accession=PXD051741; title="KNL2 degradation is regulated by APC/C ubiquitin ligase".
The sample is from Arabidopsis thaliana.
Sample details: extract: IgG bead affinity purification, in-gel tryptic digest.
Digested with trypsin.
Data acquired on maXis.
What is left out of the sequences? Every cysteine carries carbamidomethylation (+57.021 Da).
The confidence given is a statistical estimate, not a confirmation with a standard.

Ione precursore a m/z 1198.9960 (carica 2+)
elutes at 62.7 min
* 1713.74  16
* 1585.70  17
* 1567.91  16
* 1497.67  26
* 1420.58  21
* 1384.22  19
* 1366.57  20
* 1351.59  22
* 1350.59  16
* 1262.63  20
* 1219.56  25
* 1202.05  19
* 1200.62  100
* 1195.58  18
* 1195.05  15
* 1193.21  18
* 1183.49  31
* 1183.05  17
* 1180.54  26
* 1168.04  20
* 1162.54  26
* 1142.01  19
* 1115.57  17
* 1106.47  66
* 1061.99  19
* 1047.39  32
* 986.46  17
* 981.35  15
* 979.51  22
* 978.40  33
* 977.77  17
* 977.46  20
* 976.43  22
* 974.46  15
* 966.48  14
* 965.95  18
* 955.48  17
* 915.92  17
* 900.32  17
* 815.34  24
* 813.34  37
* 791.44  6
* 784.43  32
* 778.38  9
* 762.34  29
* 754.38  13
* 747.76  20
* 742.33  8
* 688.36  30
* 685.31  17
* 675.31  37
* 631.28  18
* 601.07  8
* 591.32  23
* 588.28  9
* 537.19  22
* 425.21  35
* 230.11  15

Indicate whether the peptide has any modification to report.
No reportable modification.

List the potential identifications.
YEEDFESFMLQDTSSYYSR [0.99]

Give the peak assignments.
425.21,y3
588.28,y4
675.31,y5
762.34,y6
978.40,y8
1106.47,y9
1219.56,y10
1350.59,y11
1497.67,y12
1713.74,y14
537.19,b4
900.32,b7
1047.39,b8
1351.59,y11 isotope

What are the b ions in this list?
b4, b7 and b8.

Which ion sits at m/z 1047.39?
m/z 1047.39: b8, the first 8 residues (YEEDFESF), charge 1+.

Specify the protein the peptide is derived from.
Cullin-1 (CUL1, Q94AH6), residues 188 to 206 (shared; other genes: 2).

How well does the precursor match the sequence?
The calculated m/z comes out at 1198.9968, for an error of -0.7 ppm.